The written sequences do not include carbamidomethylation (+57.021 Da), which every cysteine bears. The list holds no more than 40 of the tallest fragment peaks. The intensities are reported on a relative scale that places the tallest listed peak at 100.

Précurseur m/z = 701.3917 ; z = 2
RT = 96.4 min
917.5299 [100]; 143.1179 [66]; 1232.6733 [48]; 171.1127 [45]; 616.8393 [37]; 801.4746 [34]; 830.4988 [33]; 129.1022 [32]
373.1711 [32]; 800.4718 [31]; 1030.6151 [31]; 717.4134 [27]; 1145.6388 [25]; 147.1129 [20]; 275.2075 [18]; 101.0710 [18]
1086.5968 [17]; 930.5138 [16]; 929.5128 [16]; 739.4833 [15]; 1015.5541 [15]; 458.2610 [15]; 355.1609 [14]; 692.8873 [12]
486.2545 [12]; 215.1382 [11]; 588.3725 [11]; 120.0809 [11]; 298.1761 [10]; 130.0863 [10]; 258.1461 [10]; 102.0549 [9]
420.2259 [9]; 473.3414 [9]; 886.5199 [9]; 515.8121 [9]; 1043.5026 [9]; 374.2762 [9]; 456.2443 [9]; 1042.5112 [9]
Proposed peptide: TTIAEM(ox)GPLLLAR
How sure: strong, 90%
Molecular formula: C61H108N16O19S
Theoretical neutral mass: 1400.7697 Da
Error: -0.6 ppm
Explained intensity: 10%
Cleavages seen: 4 of 12
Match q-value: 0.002
Neutral mass: 1400.769 Da
Matched peaks: 102.0549 [Imm-E] | 298.1761 [b(3)-H2O] | 692.8873 [prec-NH3++] | 739.4833 [y(7)] | 886.5199 [y(8)] | 1015.5541 [y(9)] | 1086.5968 [y(10)]

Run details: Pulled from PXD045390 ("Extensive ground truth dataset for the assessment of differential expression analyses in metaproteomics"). The peptides result from digestion with trypsin. Which instrument and fragmentation? Orbitrap Exploris 480 and HCD.